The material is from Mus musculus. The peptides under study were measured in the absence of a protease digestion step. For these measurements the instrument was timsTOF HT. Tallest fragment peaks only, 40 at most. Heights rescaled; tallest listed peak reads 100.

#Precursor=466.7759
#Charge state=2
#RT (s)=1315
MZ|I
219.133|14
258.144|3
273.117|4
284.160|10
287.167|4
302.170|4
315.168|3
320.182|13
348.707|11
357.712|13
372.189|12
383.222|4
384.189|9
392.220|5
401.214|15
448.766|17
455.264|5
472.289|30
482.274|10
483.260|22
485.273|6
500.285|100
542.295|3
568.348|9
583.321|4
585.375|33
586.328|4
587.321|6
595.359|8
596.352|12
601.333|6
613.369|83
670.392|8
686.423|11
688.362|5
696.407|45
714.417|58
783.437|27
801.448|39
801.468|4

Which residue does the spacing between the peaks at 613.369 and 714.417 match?
The observed gap, 101.048, agrees with the residue mass of threonine (T), 101.048.

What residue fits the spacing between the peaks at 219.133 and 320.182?
With a residue mass of 101.048, threonine (T) matches the gap of 101.049.

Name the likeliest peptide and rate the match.
KGTNVITSL (0.99)

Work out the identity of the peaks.
y2 219.133
y3 320.182
b3 287.167
b4 401.214
b5 500.285
b6 613.369
b7 714.417
b7^2 357.712
b8 801.448
y3-H2O 302.170
b4-NH3 384.189
b5-H2O 482.274
b5-NH3 483.260
b6-H2O 595.359
b7-H2O 696.407
b7-H2O^2 348.707
b8-H2O 783.437
b8-H2O^2 392.220
a5 472.289
a6 585.375
a7 686.423
int. GTN 273.117
int. TNV 315.168
int. GTNV 372.189

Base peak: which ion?
The peak at m/z 500.285 is b5: the first 5 residues (KGTNV), charge 1+.

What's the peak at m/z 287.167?
m/z 287.167 represents b3, namely the first 3 residues (KGT), charge 1+.

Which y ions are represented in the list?
y2 and y3.